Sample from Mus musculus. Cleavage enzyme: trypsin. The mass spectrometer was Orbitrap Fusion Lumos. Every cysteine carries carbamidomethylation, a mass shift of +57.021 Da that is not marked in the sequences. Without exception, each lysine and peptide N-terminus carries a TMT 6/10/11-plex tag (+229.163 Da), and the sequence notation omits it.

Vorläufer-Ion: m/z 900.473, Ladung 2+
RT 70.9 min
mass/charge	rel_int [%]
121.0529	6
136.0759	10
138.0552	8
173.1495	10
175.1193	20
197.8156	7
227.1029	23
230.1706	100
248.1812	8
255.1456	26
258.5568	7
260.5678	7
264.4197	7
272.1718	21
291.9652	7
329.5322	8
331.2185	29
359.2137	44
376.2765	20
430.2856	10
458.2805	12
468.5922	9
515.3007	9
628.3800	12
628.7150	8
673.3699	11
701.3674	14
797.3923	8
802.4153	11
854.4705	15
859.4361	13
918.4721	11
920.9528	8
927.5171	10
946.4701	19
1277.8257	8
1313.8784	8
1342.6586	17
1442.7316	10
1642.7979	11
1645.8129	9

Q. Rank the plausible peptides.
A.
#1 EVGGETGSPELSGVPR (firm, 99%)

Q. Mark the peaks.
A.
| m/z | ion |
|---|---|
| 175.1193 | y1 +R |
| 272.1718 | y2 +P |
| 628.3800 | y6 |
| 854.4705 | y8 +PE |
| 1342.6586 | y14 |
| 359.2137 | b1 +E |
| 458.2805 | b2 +V |
| 515.3007 | b3 +G |
| 701.3674 | b5 +GE |
| 802.4153 | b6 +T |
| 859.4361 | b7 +G |
| 946.4701 | b8 +S |
| 255.1456 | y2-NH3 |
| 331.2185 | a1 |
| 430.2856 | a2 |
| 673.3699 | a5 |
| 918.4721 | a8 |
| 227.1029 | int(PE) |
| 230.1706 | intact tag |